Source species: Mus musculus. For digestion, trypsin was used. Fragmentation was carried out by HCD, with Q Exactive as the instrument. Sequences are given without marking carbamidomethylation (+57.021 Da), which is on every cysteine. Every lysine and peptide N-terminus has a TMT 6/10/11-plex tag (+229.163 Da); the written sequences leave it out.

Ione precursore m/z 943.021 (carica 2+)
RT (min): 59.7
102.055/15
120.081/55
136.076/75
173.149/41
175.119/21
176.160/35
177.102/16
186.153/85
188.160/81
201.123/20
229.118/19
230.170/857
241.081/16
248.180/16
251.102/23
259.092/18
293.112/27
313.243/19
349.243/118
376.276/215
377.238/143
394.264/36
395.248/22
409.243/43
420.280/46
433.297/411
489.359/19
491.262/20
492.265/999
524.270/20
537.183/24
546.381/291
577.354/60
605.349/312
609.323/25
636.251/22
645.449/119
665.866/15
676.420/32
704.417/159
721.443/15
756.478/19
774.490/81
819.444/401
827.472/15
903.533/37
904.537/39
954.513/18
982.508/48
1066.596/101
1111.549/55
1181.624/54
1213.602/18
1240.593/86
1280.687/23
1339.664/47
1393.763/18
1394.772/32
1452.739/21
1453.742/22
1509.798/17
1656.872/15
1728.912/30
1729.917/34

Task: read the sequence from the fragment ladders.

Neutral mass 1884.027 Da (precursor m/z 943.021, 2+).

y ladder, starting at 19.018 for water plus a proton, read from the C-terminus:
y1 376.276: +357.258 = K(+229.16)
y2 433.297: +57.021 = G
y3 546.381: +113.084 = L/I
y4 645.449: +99.068 = V
y5 774.490: +129.041 = E
y6 903.533: +129.043 = E
y7 1066.596: +163.063 = Y
y8 1181.624: +115.028 = D
y9 1280.687: +99.063 = V
MH+ exceeds the last y ion by 604.35, corresponding to a stretch of undetermined residues

b-ion ladder, read starting at the N-terminus, from a single proton (1.007):
b1 377.238: +376.231 = F with the terminal +229.16
b2 492.265: +115.027 = D
b3 605.349: +113.084 = L/I
b4 704.417: +99.068 = V
b5 819.444: +115.027 = D
b6 982.508: +163.064 = Y
b7 1111.549: +129.041 = E
b8 1240.593: +129.044 = E
b9 1339.664: +99.071 = V
b10 1452.739: +113.075 = L/I
Final b -> MH+ less water: 414.29 = a gap that may be G + K(+229.16) (this step gives no order)

FDLVDYEEVLGK, calculated mass 1884.029 Da, is the peptide that was matched. The ladders do not distinguish L from I.

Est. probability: 99%
What each peak is: 102.055 is imm(E); 120.081 is imm(F); 136.076 is imm(Y); 201.123 is internal DL-28; 229.118 is internal DL; 230.170 is tag ion; 241.081 is internal EE-18; 259.092 is internal EE; 293.112 is internal YE; 349.243 is a1; 376.276 is y1; 377.238 is b1; 433.297 is y2; 492.265 is b2; 537.183 is internal DYEE; 546.381 is y3; 577.354 is a3; 605.349 is b3; 645.449 is y4; 676.420 is a4; 704.417 is b4; 756.478 is y5-18; 774.490 is y5; 819.444 is b5; 903.533 is y6; 904.537 is y6 M+1; 954.513 is a6; 982.508 is b6; 1066.596 is y7; 1111.549 is b7; 1181.624 is y8; 1240.593 is b8; 1280.687 is y9; 1339.664 is b9; 1452.739 is b10; 1453.742 is b10 M+1